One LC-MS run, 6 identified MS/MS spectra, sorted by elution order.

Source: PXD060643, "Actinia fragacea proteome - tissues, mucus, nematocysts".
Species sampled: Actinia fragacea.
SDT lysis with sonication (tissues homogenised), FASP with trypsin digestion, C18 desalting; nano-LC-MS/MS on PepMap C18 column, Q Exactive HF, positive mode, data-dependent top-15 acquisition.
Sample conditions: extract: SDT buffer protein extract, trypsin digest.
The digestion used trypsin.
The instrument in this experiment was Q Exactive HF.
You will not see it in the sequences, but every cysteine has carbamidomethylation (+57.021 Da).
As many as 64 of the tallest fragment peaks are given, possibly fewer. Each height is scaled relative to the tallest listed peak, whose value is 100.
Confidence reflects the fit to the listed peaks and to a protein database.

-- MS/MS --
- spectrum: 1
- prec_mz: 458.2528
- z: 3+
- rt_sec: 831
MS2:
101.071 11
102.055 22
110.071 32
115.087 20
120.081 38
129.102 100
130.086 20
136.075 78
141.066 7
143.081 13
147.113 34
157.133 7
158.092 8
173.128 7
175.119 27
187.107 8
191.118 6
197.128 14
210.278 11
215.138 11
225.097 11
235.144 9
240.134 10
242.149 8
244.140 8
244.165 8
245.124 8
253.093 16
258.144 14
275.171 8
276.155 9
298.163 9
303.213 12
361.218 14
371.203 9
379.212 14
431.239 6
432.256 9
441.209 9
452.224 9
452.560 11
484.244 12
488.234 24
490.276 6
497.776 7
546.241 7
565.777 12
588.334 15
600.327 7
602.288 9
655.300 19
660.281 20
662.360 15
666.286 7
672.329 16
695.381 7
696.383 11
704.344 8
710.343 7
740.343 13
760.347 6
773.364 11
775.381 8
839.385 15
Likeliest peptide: KREEEIEALQK
How sure: 90%
Also possible: -
Modified residues: none
Observed mass: 1371.737 Da
Peaks accounted for: {"147.113": "y_1", "275.171": "y_2", "588.334": "y_5", "672.329": "b_5", "129.102": "y_1-H2O", "130.086": "y_1-NH3", "258.144": "y_2-NH3", "655.300": "b_5-NH3", "484.244": "b_8-H2O 2+", "101.071": "immonium Q", "102.055": "immonium E"}

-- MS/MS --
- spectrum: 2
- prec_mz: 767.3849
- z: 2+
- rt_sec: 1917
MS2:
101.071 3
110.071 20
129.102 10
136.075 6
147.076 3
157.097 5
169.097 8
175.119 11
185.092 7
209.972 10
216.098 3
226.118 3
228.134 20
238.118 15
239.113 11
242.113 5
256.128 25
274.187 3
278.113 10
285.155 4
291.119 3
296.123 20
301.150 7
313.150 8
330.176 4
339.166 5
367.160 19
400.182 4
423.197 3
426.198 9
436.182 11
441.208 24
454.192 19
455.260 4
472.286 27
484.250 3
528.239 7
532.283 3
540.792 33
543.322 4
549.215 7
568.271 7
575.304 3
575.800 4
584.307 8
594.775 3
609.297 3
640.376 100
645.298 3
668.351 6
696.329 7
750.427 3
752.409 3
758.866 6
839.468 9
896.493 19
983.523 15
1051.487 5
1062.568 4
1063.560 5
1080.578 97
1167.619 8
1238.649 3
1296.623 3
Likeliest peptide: (-17.03)-QSPASPSGAQPAPTVR
How sure: 99%
Also possible: -
Modified residues: cyclisation to pyroglutamate on the N-terminus
Observed mass: 1532.755 Da
Peaks accounted for: {"175.119": "y_1", "274.187": "y_2", "472.286": "y_4", "543.322": "y_5", "640.376": "y_6", "839.468": "y_8", "896.493": "y_9", "983.523": "y_10", "1080.578": "y_11", "540.792": "y_11 2+", "1167.619": "y_12", "584.307": "y_12 2+", "1238.649": "y_13", "668.351": "y_14 2+", "296.123": "b_3", "367.160": "b_4", "454.192": "b_5", "455.260": "y_4-NH3", "750.427": "y_7-H2O", "1062.568": "y_11-H2O", "1063.560": "y_11-NH3", "532.283": "y_11-NH3 2+", "575.304": "y_12-H2O 2+", "575.800": "y_12-NH3 2+", "278.113": "b_3-H2O", "436.182": "b_5-H2O", "339.166": "a_4", "426.198": "a_5", "758.866": "precursor-NH3 2+", "157.097": "SP-CO internal", "169.097": "PA internal", "185.092": "SP internal", "216.098": "SGA internal", "226.118": "QP internal", "238.118": "SPA-H2O internal", "242.113": "PSG internal", "256.128": "SPA internal", "313.150": "PSGA internal", "441.208": "PSGAQ internal", "101.071": "immonium Q"}

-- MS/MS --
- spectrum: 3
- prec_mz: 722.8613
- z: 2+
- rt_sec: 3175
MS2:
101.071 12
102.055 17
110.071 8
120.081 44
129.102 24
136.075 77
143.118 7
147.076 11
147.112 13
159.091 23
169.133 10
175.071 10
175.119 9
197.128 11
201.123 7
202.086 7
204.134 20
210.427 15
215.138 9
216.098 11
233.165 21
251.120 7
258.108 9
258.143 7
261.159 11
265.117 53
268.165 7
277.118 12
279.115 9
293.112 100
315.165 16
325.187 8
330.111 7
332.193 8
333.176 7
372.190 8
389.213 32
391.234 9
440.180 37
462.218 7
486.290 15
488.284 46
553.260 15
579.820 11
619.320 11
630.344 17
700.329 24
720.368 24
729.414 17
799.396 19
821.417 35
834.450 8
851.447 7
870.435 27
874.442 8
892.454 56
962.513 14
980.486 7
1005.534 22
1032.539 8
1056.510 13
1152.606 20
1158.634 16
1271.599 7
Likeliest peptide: YEFLATTMVGQGK
How sure: 99%
Also possible: -
Modified residues: none
Observed mass: 1443.708 Da
Peaks accounted for: {"147.112": "y_1", "204.134": "y_2", "332.193": "y_3", "389.213": "y_4", "488.284": "y_5", "619.320": "y_6", "720.368": "y_7", "821.417": "y_8", "892.454": "y_9", "1005.534": "y_10", "1152.606": "y_11", "293.112": "b_2", "440.180": "b_3", "553.260": "b_4", "1056.510": "b_9", "129.102": "y_1-H2O", "315.165": "y_3-NH3", "372.190": "y_4-NH3", "874.442": "y_9-H2O", "265.117": "a_2", "233.165": "FL-CO internal", "261.159": "FL internal", "277.118": "EF internal", "101.071": "immonium Q", "102.055": "immonium E", "120.081": "immonium F", "136.075": "immonium Y"}
Another precursor seems to contribute: SSTNWAVFGYEGK (2+, m/z 723.34): b_2 175.071, y_3 333.176, y_6 700.329, y_7 799.396, y_8 870.435, y_11 1271.599

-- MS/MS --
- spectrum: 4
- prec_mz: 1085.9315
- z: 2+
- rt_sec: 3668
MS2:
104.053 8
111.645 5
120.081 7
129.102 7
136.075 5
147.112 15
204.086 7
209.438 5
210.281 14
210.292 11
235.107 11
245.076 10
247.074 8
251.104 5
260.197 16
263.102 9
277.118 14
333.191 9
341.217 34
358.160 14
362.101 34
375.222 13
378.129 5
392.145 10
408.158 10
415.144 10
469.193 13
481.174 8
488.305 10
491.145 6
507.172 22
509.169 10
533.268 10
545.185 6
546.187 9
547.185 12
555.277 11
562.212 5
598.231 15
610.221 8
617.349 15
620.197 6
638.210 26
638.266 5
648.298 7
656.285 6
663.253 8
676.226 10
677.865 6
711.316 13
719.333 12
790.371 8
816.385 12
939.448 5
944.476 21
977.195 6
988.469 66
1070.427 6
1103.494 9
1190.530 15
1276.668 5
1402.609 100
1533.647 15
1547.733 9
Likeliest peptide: MDDFEMPDSDPTAADAEWK
How sure: 99%
Also possible: -
Modified residues: none
Observed mass: 2169.848 Da
Peaks accounted for: {"147.112": "y_1", "333.191": "y_2", "533.268": "y_4", "648.298": "y_5", "719.333": "y_6", "790.371": "y_7", "988.469": "y_9", "1103.494": "y_10", "1190.530": "y_11", "1402.609": "y_13", "1533.647": "y_14", "247.074": "b_2", "362.101": "b_3", "509.169": "b_4", "638.210": "b_5", "129.102": "y_1-H2O", "620.197": "b_5-H2O", "481.174": "a_4", "235.107": "DF-CO internal", "263.102": "DF internal", "277.118": "FE internal", "378.129": "DDF internal", "392.145": "DFE internal", "408.158": "FEM internal", "415.144": "PDSD internal", "507.172": "DDFE internal", "104.053": "immonium M", "120.081": "immonium F"}

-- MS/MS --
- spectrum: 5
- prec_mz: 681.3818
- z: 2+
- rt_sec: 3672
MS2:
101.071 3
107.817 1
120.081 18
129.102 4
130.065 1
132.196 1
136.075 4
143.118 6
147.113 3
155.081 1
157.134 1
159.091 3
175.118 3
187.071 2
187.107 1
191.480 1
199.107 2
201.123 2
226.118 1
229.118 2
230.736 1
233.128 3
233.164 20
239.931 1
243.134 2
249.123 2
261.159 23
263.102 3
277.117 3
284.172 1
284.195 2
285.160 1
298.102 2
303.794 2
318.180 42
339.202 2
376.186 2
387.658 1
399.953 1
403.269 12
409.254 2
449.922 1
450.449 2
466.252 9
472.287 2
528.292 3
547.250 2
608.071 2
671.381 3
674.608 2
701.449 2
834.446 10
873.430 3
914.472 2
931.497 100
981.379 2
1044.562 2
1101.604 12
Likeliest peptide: FLGIPYAQSPIR
How sure: 99%
Also possible: -
Modified residues: none
Observed mass: 1360.749 Da
Peaks accounted for: {"175.118": "y_1", "472.287": "y_4", "671.381": "y_6", "834.446": "y_7", "931.497": "y_8", "466.252": "y_8 2+", "1101.604": "y_10", "261.159": "b_2", "318.180": "b_3", "914.472": "y_8-NH3", "233.164": "a_2", "284.195": "LGI internal", "547.250": "PYAQS internal", "101.071": "immonium Q", "120.081": "immonium F", "136.075": "immonium Y"}

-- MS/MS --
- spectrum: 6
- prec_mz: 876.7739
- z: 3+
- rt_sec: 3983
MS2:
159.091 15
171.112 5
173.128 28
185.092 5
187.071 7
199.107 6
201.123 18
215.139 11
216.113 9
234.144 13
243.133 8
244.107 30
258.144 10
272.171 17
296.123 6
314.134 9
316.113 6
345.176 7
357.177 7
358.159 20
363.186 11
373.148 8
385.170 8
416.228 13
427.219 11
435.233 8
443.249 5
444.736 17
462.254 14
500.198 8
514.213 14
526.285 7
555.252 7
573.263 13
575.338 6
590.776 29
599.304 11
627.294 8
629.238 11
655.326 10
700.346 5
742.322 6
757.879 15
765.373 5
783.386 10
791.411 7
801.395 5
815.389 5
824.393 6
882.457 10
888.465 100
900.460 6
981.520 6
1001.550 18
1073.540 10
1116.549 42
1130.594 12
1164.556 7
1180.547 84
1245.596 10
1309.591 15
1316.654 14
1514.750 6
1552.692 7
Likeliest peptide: IEDLQTTVVDPTGEELPSEIVESK
How sure: 99%
Also possible: -
Modified residues: none
Observed mass: 2627.300 Da
Peaks accounted for: {"234.144": "y_2", "363.186": "y_3", "462.254": "y_4", "575.338": "y_5", "791.411": "y_7", "888.465": "y_8", "444.736": "y_8 2+", "1001.550": "y_9", "1130.594": "y_10", "1316.654": "y_12", "1514.750": "y_14", "757.879": "y_14 2+", "815.389": "y_15 2+", "243.133": "b_2", "358.159": "b_3", "599.304": "b_5", "700.346": "b_6", "801.395": "b_7", "900.460": "b_8", "345.176": "y_3-H2O", "783.386": "b_7-H2O", "882.457": "b_8-H2O", "981.520": "b_9-H2O", "215.139": "a_2", "296.123": "DPT-H2O internal", "314.134": "DPT internal", "316.113": "GEE internal", "357.177": "DLQ internal", "385.170": "PTGE internal", "427.219": "ELPS internal", "514.213": "PTGEE internal", "526.285": "PSEIV internal", "627.294": "PTGEEL internal", "655.326": "PSEIVE internal"}